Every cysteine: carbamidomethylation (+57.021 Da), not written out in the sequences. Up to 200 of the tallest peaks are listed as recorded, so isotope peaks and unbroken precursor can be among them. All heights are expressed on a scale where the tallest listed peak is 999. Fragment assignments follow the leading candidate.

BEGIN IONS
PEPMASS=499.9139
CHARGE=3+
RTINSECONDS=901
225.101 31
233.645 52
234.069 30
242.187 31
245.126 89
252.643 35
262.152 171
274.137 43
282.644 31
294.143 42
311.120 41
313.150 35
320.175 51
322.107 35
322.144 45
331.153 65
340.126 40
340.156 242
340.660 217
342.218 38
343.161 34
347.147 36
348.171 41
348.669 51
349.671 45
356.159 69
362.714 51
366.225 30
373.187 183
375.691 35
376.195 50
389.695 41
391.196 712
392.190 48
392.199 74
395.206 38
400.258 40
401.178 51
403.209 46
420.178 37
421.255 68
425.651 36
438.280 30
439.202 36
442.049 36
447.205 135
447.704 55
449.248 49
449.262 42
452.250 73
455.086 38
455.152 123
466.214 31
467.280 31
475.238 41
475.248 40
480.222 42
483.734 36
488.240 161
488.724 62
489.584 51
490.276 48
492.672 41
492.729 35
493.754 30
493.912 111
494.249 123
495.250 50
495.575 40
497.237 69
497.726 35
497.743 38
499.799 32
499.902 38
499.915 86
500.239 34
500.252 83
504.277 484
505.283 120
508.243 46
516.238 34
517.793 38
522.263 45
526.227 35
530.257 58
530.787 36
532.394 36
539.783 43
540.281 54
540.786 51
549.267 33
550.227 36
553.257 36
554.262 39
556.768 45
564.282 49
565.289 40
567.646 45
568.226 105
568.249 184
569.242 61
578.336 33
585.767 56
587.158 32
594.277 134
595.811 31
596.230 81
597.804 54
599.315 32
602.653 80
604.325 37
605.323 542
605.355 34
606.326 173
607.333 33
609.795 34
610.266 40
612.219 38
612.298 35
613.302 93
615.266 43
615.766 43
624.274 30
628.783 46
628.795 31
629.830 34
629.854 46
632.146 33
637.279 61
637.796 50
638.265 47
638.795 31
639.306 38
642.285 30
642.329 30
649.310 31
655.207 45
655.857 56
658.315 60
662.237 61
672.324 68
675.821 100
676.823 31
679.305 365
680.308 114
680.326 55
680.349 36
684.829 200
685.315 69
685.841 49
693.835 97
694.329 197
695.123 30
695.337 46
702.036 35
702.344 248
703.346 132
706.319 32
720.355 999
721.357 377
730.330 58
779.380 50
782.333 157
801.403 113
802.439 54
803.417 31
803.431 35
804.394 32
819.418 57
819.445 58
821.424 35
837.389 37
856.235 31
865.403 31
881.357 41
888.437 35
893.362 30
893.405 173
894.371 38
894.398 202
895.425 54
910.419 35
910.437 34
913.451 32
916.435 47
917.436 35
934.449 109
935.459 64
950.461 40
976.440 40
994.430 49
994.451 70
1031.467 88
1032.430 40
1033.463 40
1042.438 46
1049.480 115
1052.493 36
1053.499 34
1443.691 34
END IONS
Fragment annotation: 262.152 is y2; 391.196 is y3; 504.277 is y4; 252.643 is y4++; 605.323 is y5; 720.355 is y6; 564.282 is y9++; 893.405 is b7; 994.451 is b8; 245.126 is y2-NH3; 373.187 is y3-H2O; 702.344 is y6-H2O; 976.440 is b8-H2O; 493.912 is p-H2O+++; 499.915 is p+++; 392.199 is y3 isotope; 494.249 is p-H2O+++ isotope; 500.252 is p+++ isotope; 505.283 is y4 isotope; 606.326 is y5 isotope; 607.333 is y5 2nd isotope; 703.346 is y6-H2O isotope; 721.357 is y6 isotope
Rank 1: EIQFLM[Oxidation]DTLESR
Certainty: near certain
Modified residues: oxidation on M6; Chemical formula: C64H104N16O23S; Calculated monoisotopic mass: 1496.7181 Da; Precursor mass error: +1.2 ppm; Share of listed intensity explained: 34%; Bonds covered: 6 of 11; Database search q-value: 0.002

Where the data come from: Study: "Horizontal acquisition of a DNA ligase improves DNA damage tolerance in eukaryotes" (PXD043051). Taxon: Adineta vaga. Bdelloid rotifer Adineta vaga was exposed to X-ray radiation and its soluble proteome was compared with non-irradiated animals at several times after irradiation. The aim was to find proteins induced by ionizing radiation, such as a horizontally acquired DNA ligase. Sample conditions: material: whole animal soluble protein extract. The protease here was trypsin. Which instrument? timsTOF Pro.